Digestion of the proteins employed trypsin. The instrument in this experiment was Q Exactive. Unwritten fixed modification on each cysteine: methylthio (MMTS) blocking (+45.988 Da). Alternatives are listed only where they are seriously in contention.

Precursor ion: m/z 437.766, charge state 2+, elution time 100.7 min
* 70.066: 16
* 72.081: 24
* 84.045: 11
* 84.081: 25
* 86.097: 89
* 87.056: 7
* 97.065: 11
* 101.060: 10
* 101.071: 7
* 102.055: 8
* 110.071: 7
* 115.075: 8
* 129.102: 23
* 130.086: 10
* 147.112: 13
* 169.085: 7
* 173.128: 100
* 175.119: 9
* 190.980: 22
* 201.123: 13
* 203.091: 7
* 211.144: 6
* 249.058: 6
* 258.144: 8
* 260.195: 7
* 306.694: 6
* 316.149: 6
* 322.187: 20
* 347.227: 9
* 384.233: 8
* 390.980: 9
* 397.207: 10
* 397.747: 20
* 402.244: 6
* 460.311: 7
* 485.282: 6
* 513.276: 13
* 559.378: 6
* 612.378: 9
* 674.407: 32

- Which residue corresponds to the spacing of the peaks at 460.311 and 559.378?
  Gap: 99.067 | Match: valine (V) | Residue mass: 99.068

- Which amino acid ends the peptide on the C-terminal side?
  It is lysine (K).

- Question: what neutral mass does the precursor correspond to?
  873.517 Da [(m/z − 1.00728) × 2].

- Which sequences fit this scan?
  SIDVLSLK
Assignment confidence: confident
Next best: nothing close

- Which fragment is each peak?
  173.128 a2; 86.097 immonium L/I; 674.407 y6; 84.081 immonium K-NH3; 72.081 immonium V; 129.102 y1-H2O; 147.112 y1; 201.123 b2; 397.207 b4-H2O; 130.086 y1-NH3; 347.227 y3; 260.195 y2; 460.311 y4; 559.378 y5; 316.149 b3